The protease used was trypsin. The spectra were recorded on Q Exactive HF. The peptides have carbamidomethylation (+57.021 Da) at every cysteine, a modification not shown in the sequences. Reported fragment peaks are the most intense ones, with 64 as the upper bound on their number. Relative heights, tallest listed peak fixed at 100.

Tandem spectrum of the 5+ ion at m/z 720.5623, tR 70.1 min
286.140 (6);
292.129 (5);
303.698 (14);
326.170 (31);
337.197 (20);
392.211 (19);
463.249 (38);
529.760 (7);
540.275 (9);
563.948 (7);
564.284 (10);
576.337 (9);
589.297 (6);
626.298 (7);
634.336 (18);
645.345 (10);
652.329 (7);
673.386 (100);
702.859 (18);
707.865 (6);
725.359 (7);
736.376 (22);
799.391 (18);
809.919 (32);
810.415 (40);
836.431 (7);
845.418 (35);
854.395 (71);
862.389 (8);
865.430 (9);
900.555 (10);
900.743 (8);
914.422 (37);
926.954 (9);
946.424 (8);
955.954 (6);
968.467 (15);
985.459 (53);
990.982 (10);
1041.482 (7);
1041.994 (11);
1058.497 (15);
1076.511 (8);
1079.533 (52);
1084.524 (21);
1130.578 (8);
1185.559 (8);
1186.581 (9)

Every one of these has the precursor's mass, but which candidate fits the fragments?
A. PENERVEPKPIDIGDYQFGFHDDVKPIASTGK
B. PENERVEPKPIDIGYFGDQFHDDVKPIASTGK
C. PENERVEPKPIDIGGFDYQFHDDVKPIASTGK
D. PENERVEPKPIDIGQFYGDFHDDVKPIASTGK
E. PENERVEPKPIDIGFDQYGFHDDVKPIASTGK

PENERVEPKPIDIGDYQFGFHDDVKPIASTGK, candidate A. Tally of matched b and y ions: 22 for A, 16 for B, 16 for C, 16 for D and 17 for E.

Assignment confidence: almost certain
Matched peaks: {"internal-DIG": 286.140, "internal-YQ": 292.129, "internal-VEP": 326.170, "y7^2+": 337.197, "y4": 392.211, "y5": 463.249, "b9^2+": 540.275, "b15^3+": 563.948, "b15^3+ iso1": 564.284, "y6": 576.337, "b5": 626.298, "y12^2+": 634.336, "b11^2+": 645.345, "y7": 673.386, "b12^2+": 702.859, "y13^2+": 707.865, "b6": 725.359, "y14^2+": 736.376, "y15^2+": 809.919, "y15^2+ iso1": 810.415, "b15-H2O^2+": 836.431, "b15^2+": 845.418, "b7": 854.395, "y16-NH3^2+": 865.430, "y9": 900.555, "b16^2+": 926.954, "b17^2+": 990.982, "y19^2+": 1041.482, "b9": 1079.533, "b19-NH3^2+": 1084.524}